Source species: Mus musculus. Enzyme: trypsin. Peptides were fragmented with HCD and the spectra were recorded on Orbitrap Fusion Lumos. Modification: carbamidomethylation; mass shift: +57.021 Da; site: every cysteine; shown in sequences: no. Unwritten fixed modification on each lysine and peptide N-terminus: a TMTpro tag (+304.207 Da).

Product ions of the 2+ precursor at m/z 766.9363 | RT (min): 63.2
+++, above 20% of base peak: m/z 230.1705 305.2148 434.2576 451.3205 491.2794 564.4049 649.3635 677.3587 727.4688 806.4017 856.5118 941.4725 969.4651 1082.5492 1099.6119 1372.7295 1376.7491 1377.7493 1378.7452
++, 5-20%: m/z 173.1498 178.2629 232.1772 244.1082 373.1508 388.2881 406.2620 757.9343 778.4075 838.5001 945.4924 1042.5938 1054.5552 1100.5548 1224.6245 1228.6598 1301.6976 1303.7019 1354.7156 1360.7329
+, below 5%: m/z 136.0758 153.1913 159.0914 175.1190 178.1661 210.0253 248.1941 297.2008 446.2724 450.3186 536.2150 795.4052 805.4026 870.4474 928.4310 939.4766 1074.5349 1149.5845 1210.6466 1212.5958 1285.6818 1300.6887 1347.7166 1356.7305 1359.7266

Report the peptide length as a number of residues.
Residues: 7.

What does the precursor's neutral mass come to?
1531.858 Da, the result of (m/z minus 1.00728) times 2.

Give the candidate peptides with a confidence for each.
1. EGWEYLK - 0.99

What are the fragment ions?
136.0758 [imm Y], 159.0914 [imm W], 244.1082 [internal GW], 305.2148 [cleaved tag], 373.1508 [internal GWE], 406.2620 [a1], 434.2576 [b1], 451.3205 [y1], 491.2794 [b2], 536.2150 [internal GWEY], 564.4049 [y2], 649.3635 [a3], 677.3587 [b3], 727.4688 [y3], 757.9343 [p-H2O 2+], 778.4075 [a4], 806.4017 [b4], 838.5001 [y4-H2O], 856.5118 [y4], 941.4725 [a5], 969.4651 [b5], 1042.5938 [y5], 1054.5552 [a6], 1082.5492 [b6], 1099.6119 [y6]

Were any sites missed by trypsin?
It has none.

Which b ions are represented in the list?
b1, b2, b3, b4, b5 and b6.